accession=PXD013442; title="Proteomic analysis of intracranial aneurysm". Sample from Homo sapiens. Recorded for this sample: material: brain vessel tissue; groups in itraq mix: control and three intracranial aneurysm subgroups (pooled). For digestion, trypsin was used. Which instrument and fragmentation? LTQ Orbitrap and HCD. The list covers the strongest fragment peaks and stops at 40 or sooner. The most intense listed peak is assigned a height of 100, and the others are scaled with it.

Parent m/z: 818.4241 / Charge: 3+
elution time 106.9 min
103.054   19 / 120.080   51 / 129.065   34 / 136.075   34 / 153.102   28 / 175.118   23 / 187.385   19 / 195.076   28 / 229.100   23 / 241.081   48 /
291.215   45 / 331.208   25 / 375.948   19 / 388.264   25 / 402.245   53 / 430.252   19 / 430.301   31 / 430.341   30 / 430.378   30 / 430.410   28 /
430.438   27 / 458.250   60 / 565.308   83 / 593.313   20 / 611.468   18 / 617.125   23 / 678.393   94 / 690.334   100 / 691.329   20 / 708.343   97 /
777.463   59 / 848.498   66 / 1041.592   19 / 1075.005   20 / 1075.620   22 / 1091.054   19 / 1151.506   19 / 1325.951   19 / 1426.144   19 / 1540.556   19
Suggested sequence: [+144.1021]-QGQYSPMAIEEQVAVIYAGVR (99%)
Formula: C106[13C]3H173N28[15N]O33S | Share of listed intensity explained: 57% | Bonds covered: 11 of 20 | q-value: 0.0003 | Protein match: ATP synthase F(1) complex subunit alpha, mitochondrial (ATP5F1A, P25705) | Residues the ladder does not order: G2-Q3, Y4-S5, P6-E11, Q12-V13, G19-V20
Fragment assignments:
103.054   19 = none / 120.080   51 = none / 129.065   34 = int. AG / 136.075   34 = immonium Y / 153.102   28 = none / 175.118   23 = y1 / 187.385   19 = none / 195.076   28 = none / 229.100   23 = int. PM / 241.081   48 = none /
291.215   45 = none / 331.208   25 = y3 / 375.948   19 = none / 388.264   25 = none / 402.245   53 = y4 / 430.252   19 = a3 / 430.301   31 = none / 430.341   30 = none / 430.378   30 = none / 430.410   28 = none /
430.438   27 = none / 458.250   60 = b3 / 565.308   83 = y5 / 593.313   20 = none / 611.468   18 = none / 617.125   23 = none / 678.393   94 = y6 / 690.334   100 = b5-H2O / 691.329   20 = none / 708.343   97 = b5 /
777.463   59 = y7 / 848.498   66 = y8 / 1041.592   19 = none / 1075.005   20 = none / 1075.620   22 = y10 / 1091.054   19 = y20^2 / 1151.506   19 = none / 1325.951   19 = none / 1426.144   19 = none / 1540.556   19 = none